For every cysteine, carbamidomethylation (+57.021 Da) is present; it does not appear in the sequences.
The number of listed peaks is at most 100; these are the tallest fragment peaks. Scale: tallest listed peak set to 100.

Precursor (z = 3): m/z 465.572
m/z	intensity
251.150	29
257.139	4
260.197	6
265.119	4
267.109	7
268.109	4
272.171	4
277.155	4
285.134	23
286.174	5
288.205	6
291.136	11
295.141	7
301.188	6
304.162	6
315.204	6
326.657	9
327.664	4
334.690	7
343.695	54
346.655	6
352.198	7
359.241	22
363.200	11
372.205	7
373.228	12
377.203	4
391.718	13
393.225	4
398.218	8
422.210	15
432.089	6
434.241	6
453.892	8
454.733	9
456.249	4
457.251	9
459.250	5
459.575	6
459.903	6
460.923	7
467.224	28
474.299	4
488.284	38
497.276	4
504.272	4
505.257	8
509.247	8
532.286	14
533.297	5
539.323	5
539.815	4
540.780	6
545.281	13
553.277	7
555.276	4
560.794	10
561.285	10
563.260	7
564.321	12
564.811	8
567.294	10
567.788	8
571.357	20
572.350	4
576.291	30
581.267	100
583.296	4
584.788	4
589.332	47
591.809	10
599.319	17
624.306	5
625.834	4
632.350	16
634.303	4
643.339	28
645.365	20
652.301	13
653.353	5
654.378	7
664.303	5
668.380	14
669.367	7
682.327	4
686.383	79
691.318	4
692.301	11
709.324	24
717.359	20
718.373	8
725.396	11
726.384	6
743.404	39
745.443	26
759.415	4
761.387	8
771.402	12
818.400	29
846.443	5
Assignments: 288.205 y2 +LR, 359.241 y3 +A, 488.284 y4 +E, 589.332 y5 +T, 686.383 y6 +P, 343.695 y6++, 743.404 y7 +G, 372.205 y7++, 251.150 b2 +HL, 352.198 b3 +T, 467.224 b4 +D, 581.267 b5 +N, 291.136 b5++, 652.301 b6 +A, 326.657 b6++, 709.324 b7 +G, 668.380 y6-H2O, 334.690 y6-H2O++, 725.396 y7-H2O, 726.384 y7-NH3, 363.200 y7-H2O++, 563.260 b5-H2O, 691.318 b7-H2O, 692.301 b7-NH3, 346.655 b7-NH3++, 624.306 a6, 459.903 precursor-NH3+++
Rank 1: HLTDNAGPTEALR
P(correct): 0.99
Modifications: none
Molecular formula: C58H95N19O21
Share of listed intensity explained: 48%
Protein: histidine kinase (MXAN_3290, Q1D784)
Position in protein: 16-28
Protein's organism: Myxococcus xanthus

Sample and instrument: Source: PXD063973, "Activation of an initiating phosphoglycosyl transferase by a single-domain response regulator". Species: Myxococcus xanthus DK 1622. The sample: strain: DK1622 background; material: cells. Digest: trypsin. Acquisition details: instrument Orbitrap Exploris 480, fragmentation HCD.